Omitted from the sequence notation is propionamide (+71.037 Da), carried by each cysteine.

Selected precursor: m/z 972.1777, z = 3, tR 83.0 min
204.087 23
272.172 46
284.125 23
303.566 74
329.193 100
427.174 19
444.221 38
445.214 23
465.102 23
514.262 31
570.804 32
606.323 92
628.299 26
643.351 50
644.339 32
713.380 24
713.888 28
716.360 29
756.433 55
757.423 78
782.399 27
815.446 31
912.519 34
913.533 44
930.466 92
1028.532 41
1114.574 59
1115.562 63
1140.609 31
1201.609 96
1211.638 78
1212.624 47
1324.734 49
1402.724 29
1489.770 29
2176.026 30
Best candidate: YRIPADVDPLAITSSLSSDGVLTVN(+0.98)GPR - 75%
Marked peaks: 272.172 [y2] | 329.193 [y3] | 444.221 [y4] | 644.339 [y6] | 757.423 [y7] | 1028.532 [y10] | 1115.562 [y11] | 1402.724 [y14] | 1489.770 [y15] | 716.360 [b6] | 815.446 [b7] | 930.466 [b8] | 514.262 [b9++] | 1140.609 [b10] | 570.804 [b10++] | 1211.638 [b11] | 606.323 [b11++] | 1324.734 [b12] | 713.380 [b13++] | 284.125 [int PAD] | 713.888 [b13++ iso1]

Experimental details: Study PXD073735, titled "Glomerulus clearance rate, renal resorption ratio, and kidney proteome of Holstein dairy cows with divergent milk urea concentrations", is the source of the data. The sample was prepared from Bos taurus. Sample conditions: strain: German Holstein; material: kidney cortex and medulla; medium: total mixed ration, 15% crude protein. The sample was digested using trypsin. Acquired on Q Exactive HF.